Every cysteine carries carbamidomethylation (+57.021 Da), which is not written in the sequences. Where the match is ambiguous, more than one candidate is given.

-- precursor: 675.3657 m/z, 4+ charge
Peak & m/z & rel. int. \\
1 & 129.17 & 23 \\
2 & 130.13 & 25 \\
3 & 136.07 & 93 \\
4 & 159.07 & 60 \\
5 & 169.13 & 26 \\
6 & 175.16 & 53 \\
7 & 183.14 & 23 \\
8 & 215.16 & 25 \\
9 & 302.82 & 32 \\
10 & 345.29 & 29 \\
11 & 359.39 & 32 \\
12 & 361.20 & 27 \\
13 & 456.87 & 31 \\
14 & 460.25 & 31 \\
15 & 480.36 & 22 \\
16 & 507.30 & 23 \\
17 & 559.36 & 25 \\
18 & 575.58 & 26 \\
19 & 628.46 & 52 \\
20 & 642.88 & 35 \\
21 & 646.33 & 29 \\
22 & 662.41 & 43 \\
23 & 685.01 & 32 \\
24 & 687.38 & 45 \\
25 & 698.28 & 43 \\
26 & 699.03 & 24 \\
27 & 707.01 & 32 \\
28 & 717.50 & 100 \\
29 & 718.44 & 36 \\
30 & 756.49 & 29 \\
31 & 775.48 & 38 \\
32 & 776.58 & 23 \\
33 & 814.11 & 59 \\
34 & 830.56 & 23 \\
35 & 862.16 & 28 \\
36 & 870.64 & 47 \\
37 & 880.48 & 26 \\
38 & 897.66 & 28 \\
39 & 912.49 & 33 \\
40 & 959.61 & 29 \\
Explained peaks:
mz,ion
175.16,y1
361.20,y3
662.41,y6
775.48,y7
912.49,y8
456.87,y8++
642.88,y11++
707.01,y12++
814.11,y14++
870.64,y15++
507.30,b5
302.82,b6++
717.50,b7
359.39,b7++
830.56,b8
959.61,b9
480.36,b9++
183.14,a2
699.03,b13-H2O++ or y18+++
718.44,b7 13C
776.58,y7 13C
Match: LPKPAPLLELDVQNEEHLSTLADR
Confidence: very high, 99%
Mods: none
Chemical formula: C119H196N32O39
Monoisotopic mass: 2697.4337 Da
Error: -0.0 ppm
Matched intensity: 53%
Protein: Enoyl-[acyl-carrier-protein] reductase [NADH] (inhA, P42829)
Position in protein: 54-77
Observed mass: 2697.434 Da
Residues the ladder does not order: L1-A5, D11-V12, N14-E16, S19-L21, A22-D23

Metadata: This sample is of Mycolicibacterium smegmatis origin. The sample: material: whole cells; medium: Middlebrook 7H9; time: mid-exponential phase (OD600 0.8); genotype: nagA deletion mutant. Enzyme: trypsin. Source instrument: Orbitrap Fusion. Fragments were measured at unit resolution, so match them within 0.5 m/z.